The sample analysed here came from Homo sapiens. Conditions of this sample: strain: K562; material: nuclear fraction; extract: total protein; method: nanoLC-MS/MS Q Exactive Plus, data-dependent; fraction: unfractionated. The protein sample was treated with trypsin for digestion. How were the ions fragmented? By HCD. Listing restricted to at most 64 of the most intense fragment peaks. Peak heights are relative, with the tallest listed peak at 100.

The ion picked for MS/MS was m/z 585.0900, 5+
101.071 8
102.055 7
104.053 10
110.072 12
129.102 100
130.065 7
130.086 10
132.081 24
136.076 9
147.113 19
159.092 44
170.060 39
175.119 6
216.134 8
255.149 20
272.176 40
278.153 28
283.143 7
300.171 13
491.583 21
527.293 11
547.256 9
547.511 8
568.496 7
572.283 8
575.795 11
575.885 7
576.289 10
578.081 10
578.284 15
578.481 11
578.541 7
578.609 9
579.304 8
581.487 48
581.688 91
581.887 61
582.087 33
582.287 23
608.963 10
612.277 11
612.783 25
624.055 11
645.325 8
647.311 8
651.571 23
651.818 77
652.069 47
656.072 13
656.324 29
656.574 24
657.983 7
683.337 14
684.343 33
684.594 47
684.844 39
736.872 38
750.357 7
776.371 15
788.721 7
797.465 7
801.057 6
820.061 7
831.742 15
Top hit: WLQETSKDSSGTKPANKRPMSSPEMK picked at isotope +1
Reliability: 0.55
Other possibilities: WLQ[Deamidated]ETSKDSSGTKPANKRPMSSPEMK (prob. 0.30)
From protein: Host cell factor 1 (HCFC1, P51610) | Location: 1999-2024
Assignments, taking the likeliest candidate:
101.07 → immonium Q
102.06 → immonium E
104.05 → immonium M
129.10 → y1-H2O
130.09 → y1-NH3
147.11 → y1
159.09 → immonium W
272.18 → a2
278.15 → y2
300.17 → b2
491.58 → y13+++
581.49 → prec-NH3^5
581.69 → prec-NH3^5 iso1
581.89 → prec-NH3^5 iso2
582.09 → prec-NH3^5 iso3
683.34 → y19+++
736.87 → y13++
788.72 → y22+++
831.74 → y23+++